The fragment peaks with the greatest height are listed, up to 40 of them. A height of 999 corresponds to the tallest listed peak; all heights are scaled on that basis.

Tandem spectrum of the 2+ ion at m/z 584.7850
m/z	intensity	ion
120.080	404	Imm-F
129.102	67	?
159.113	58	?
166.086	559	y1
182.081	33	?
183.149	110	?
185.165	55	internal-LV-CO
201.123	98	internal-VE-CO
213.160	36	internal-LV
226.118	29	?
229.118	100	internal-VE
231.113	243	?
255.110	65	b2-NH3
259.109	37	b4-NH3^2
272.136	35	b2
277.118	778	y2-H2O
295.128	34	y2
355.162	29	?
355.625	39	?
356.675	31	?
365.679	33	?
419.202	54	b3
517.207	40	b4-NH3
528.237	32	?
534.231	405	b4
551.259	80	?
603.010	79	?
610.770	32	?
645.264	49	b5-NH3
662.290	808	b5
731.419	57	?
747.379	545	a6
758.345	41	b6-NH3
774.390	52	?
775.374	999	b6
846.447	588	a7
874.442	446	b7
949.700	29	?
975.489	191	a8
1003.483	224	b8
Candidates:
#1 DRFDQLVEF [secure, 99%]
PTMs: none | Calculated mass: 1167.5560 Da | Organism: Caenorhabditis elegans | Termini: one end was not made by the enzyme | Order not fixed by the main ion series: D1-R2

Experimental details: The origin of the sample is Caenorhabditis elegans. The sample: strain: syp-4::ha(ie29); gfp::cosa-1(meIs8); genotype: HA-tagged SYP-4, GFP-tagged COSA-1; material: meiotic nuclei from germline; time: young adult (48 hours after L1); medium: peptone-enriched nematode growth medium with E. coli OP50; treatment: bait: anti-HA antibody (SYP-4::HA); extract: anti-HA immunoprecipitation, in-gel digestion. Enzyme: chymotrypsin.